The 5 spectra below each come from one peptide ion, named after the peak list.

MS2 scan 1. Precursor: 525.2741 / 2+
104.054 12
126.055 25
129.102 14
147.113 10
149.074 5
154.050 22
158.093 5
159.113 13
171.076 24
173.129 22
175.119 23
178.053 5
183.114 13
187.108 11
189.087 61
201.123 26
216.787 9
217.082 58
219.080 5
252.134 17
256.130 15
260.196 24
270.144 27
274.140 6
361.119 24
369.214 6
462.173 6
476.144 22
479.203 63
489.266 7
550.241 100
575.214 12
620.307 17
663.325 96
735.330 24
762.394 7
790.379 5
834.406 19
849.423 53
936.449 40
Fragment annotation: 175.12: y1 +R, 479.20: y5, 550.24: y6 +A, 663.33: y7 +L, 762.39: y8 +V, 849.42: y9 +S, 936.45: y10 +S, 201.12: b2 +IS, 158.09: y1-NH3, 462.17: y5-NH3, 183.11: b2-H2O, 270.14: b3-H2O, 369.21: b4-H2O, 173.13: a2, 159.11: int(SV-CO), 187.11: int(SV), 256.13: int(SSV-H2O), 274.14: int(SSV)
Sequences that fit:
  ISSVLAGGSCR (fairly high)
Observed mass: 1048.534 Da

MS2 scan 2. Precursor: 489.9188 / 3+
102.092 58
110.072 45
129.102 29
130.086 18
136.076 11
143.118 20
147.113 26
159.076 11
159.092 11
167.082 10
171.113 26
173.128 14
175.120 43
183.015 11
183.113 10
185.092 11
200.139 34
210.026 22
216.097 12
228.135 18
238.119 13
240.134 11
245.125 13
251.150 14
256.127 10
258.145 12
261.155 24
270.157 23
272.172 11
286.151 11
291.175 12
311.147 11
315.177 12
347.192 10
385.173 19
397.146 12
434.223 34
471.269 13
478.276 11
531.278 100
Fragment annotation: 147.11: y1 +K, 347.19: y3 +AE, 434.22: y4 +S, 531.28: y5 +P, 228.14: b2 +NI, 478.28: b4 +IH, 129.10: y1-H2O, 130.09: y1-NH3, 258.15: y2-H2O, 200.14: a2, 238.12: int(PSA-H2O), 256.13: int(PSA), 385.17: int(PSAE), 397.15: int(HGSD), 110.07: H immonium
Sequences that fit:
  NIIHGSDSLPSAEK (fairly high)
Modifications: none
Formula: C62H102N18O23
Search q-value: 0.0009
Observed mass: 1466.735 Da

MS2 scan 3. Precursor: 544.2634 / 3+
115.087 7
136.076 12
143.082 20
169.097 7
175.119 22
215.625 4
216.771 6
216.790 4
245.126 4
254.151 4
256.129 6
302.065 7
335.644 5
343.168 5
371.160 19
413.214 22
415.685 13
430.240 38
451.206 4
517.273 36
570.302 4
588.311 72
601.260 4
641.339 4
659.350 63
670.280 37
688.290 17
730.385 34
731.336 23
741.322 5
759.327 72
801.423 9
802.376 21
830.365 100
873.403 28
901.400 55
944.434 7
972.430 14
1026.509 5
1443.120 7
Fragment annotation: 175.12: y1 +R, 430.24: y4 +PAS, 215.63: y4++, 517.27: y5 +S, 588.31: y6 +A, 659.35: y7 +A, 730.39: y8 +A, 801.42: y9 +A, 601.26: b5, 688.29: b6 +S, 759.33: b7 +A, 830.37: b8 +A, 415.69: b8++, 901.40: b9 +A, 451.21: b9++, 972.43: b10 +A, 245.13: y2-NH3, 413.21: y4-NH3, 570.30: y6-H2O, 641.34: y7-H2O, 670.28: b6-H2O, 335.64: b6-H2O++, 741.32: b7-H2O, 371.16: b7-H2O++, 731.34: a7, 873.40: a9, 115.09: int(AA-CO), 143.08: int(AA), 169.10: int(PA), 256.13: int(ASP)
Sequences that fit:
  RGEEESAAAAAASPASR (high)
Modifications: none
Formula: C64H107N23O27
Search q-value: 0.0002
Observed mass: 1629.768 Da

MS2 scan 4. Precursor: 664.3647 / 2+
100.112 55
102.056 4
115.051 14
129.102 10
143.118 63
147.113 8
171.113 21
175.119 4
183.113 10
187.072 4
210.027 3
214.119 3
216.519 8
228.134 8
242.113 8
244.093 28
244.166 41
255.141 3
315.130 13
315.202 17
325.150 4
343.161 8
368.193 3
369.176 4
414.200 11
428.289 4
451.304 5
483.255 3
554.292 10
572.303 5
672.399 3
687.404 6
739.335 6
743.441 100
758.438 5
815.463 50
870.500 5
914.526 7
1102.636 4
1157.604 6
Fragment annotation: 147.11: y1 +K, 244.17: y2 +P, 315.20: y3 +A, 428.29: y4 +L, 687.40: y7 +TSA, 758.44: y8 +A, 815.46: y9 +G, 914.53: y10 +V, 1157.60: y13 +GGE, 171.11: b2 +AV, 228.13: b3 +G, 414.20: b5 +GE, 129.10: y1-H2O, 143.12: a2, 115.05: int(GG), 187.07: int(GE), 214.12: int(VGG), 244.09: int(GGE), 343.16: int(VGGE), 102.06: E immonium
Sequences that fit:
  AVGGEVGATSALAPK (high)
Modifications: none
Formula: C57H98N16O20
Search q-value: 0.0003
Observed mass: 1326.715 Da

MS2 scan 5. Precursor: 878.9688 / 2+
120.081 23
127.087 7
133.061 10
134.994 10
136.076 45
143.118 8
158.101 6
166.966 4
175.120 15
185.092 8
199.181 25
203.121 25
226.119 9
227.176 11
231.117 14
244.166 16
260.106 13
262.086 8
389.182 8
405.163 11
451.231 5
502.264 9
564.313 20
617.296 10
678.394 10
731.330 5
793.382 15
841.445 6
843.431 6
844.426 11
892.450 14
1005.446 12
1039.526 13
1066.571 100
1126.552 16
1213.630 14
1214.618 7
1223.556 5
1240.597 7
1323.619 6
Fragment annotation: 175.12: y1 +R, 678.39: y6, 841.45: y7 +Y, 1066.57: y9 +PQ, 1213.63: y10 +F, 227.18: b2 +IL, 199.18: a2, 226.12: int(PQ), 389.18: int(PQY), 120.08: F immonium, 136.08: Y immonium
Sequences that fit:
  ILTTDFPQYFAVVSR (fairly high)
Modifications: none
Formula: C83H125N19O23
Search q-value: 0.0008
Observed mass: 1755.923 Da

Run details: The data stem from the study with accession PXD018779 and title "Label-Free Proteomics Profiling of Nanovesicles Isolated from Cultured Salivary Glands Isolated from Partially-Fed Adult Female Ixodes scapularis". In terms of species, the sample is from Ixodes scapularis. Cleaved with trypsin. Analysis was carried out on Q Exactive HF.